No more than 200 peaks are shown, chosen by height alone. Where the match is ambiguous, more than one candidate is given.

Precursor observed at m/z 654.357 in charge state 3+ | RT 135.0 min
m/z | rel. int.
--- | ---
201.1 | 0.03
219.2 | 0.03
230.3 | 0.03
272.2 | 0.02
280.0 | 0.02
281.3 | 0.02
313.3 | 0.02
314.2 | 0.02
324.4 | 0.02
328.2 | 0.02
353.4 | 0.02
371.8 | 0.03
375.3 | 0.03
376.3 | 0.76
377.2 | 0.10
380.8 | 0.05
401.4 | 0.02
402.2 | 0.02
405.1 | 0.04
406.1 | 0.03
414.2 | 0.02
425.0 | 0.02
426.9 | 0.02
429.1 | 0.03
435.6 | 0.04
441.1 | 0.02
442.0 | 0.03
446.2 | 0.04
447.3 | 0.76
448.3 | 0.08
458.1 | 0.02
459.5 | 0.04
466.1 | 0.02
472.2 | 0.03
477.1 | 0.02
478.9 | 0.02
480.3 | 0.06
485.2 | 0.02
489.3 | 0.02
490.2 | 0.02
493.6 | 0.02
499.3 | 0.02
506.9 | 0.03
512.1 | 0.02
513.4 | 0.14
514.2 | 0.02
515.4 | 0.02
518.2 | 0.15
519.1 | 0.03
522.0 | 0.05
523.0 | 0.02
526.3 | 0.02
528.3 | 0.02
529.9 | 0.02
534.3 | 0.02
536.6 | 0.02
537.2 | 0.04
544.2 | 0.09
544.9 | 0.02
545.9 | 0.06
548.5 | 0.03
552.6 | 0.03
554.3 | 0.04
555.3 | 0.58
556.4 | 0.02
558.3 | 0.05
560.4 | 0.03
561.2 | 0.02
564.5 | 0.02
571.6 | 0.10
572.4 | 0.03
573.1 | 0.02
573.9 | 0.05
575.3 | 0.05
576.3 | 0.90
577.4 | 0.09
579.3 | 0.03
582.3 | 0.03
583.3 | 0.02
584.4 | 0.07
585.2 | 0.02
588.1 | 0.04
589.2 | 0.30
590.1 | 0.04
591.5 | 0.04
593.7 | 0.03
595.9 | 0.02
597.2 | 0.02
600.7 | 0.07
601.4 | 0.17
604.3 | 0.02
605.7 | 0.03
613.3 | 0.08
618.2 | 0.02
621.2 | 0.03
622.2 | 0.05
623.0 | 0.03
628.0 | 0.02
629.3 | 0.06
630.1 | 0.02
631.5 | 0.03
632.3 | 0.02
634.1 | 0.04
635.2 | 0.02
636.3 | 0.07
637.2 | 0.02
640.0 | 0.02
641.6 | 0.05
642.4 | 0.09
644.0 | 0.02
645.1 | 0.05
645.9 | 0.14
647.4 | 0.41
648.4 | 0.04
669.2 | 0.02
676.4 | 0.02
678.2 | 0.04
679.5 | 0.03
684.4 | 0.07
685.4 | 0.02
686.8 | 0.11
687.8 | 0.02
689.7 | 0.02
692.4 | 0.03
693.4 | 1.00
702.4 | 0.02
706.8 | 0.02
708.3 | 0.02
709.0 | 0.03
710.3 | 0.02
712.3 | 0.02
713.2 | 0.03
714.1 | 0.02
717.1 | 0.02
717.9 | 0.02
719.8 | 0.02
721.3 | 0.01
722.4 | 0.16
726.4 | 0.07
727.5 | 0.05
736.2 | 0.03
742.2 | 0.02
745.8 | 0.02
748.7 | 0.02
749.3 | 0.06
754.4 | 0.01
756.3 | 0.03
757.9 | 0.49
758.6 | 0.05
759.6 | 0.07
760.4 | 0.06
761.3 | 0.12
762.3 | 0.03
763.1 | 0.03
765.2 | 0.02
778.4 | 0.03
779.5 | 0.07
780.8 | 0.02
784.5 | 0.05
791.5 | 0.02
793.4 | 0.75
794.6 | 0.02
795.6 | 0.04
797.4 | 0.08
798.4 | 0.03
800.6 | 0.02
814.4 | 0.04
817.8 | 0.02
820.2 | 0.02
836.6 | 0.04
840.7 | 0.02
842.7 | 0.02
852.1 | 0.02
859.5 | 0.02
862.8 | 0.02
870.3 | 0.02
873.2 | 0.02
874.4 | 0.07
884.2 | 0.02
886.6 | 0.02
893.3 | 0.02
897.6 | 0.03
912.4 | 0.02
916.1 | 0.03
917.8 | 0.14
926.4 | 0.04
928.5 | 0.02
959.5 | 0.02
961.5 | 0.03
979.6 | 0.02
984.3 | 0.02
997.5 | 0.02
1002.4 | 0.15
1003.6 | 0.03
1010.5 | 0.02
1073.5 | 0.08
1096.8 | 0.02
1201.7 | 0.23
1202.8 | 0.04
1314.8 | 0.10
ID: AFADLAGDLQAQLAEAK[TMT6plex]
Certainty: 99%
Modifications: a TMT 6/10/11-plex tag on K17
Elemental formula: C84[13C]4H142N21[15N]O28
Monoisotopic mass: 1960.0468 Da
Explained intensity: 53%
Backbone bonds with an ion: 12 of 16
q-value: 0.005
Protein match: Alpha-actinin A (PAPYR_10900, A0ABQ8U4V7)
Location: 1331-1347
Protein's organism: Paratrimastix pyriformis
Precursor neutral mass: 1960.049 Da
Order taken from the database: A1-D4, G7-D8
Peak assignments: b2-H2O = 201.1; y1 = 376.3; b4 = 405.1; y2 = 447.3; y2 iso1 = 448.3; b5 = 518.2; b5 iso1 = 519.1; y8 2+ = 544.2; y3-H2O = 558.3; y3 = 576.3; y3 iso1 = 577.4; b6 = 589.2; b6 iso1 = 590.1; y4 = 647.4; y4 iso1 = 648.4; y11 2+ = 686.8; b14 2+ = 693.4; y12 2+ = 722.4; b15 2+ = 757.9; b8 = 761.3; b8 iso1 = 762.3; b16 2+ = 793.4; b9 = 874.4; y7 = 959.5; b10 = 1002.4; b10 iso1 = 1003.6; b11 = 1073.5; b12 = 1201.7; b12 iso1 = 1202.8

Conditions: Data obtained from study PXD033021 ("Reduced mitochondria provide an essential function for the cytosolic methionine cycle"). Species: Paratrimastix pyriformis. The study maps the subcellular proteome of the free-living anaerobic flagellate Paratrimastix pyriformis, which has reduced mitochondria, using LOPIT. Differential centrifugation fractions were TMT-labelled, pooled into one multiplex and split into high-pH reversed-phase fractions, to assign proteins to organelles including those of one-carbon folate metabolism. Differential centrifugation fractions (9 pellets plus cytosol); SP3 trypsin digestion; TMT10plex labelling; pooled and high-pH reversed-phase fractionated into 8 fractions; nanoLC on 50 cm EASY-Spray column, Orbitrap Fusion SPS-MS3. Recorded for this sample: material: cells; tmt channels: differential centrifugation subcellular fractions (LOPIT). The proteins had been digested by trypsin. Acquisition: CID on Orbitrap Fusion. Fragment tolerance: 0.5 m/z.